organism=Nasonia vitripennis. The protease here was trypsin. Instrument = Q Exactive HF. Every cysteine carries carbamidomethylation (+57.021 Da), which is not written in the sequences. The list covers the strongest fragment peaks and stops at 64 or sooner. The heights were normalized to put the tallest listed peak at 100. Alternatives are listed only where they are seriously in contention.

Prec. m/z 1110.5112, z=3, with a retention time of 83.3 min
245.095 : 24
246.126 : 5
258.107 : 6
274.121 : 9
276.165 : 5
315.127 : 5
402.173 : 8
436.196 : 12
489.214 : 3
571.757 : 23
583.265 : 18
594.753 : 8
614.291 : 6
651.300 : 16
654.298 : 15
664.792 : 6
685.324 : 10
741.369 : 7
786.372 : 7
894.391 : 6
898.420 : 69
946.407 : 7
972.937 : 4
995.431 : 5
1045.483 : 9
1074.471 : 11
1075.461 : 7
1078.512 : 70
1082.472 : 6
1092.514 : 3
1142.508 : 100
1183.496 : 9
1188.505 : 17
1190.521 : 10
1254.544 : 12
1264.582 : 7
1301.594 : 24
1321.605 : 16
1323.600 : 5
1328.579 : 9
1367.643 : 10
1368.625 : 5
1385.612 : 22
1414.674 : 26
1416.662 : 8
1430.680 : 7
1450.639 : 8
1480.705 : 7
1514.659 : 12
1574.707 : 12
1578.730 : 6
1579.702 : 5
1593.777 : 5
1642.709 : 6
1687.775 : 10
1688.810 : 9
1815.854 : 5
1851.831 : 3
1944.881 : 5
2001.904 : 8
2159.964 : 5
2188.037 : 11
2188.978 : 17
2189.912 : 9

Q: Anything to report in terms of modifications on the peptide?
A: Yes. To be listed: oxidation on M21.

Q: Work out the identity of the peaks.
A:
276.165	y2 +TR
436.196	y3 +C
583.265	y4 +F
654.298	y5 +A
898.420	y7 +PF
1142.508	y9 +PM(ox)
571.757	y9++
1328.579	y10 +W
664.792	y10++
1385.612	y11 +G
1514.659	y12 +E
1642.709	y13 +Q
614.291	b5
685.324	b6 +A
786.372	b7 +T
946.407	b8 +C
1074.471	b10 +GA
1188.505	b11 +N
594.753	b11++
1301.594	b12 +I
651.300	b12++
1414.674	b13 +L
1574.707	b14 +C
1687.775	b15 +L
1815.854	b16 +Q
1944.881	b17 +E
972.937	b17++
2001.904	b18 +G
1078.512	y9-CH4SO
1264.582	y10-CH4SO
1321.605	y11-CH4SO
1851.831	y15-CH4SO
245.095	int PM(ox)
246.126	int LC-CO
258.107	int QE
274.121	int LC
315.127	int QEG
489.214	int PM(ox)PF

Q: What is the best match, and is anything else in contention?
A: YIEHAATCGANILCLQEGWPM(ox)PFAFCTR
Match confidence: 90%

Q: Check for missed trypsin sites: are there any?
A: No.

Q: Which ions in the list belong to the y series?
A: y2, y3, y4, y5, y7, y9, y10, y11, y12 and y13.

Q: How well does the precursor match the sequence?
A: The error is +5.7 ppm, given a calculated m/z of 1110.5048.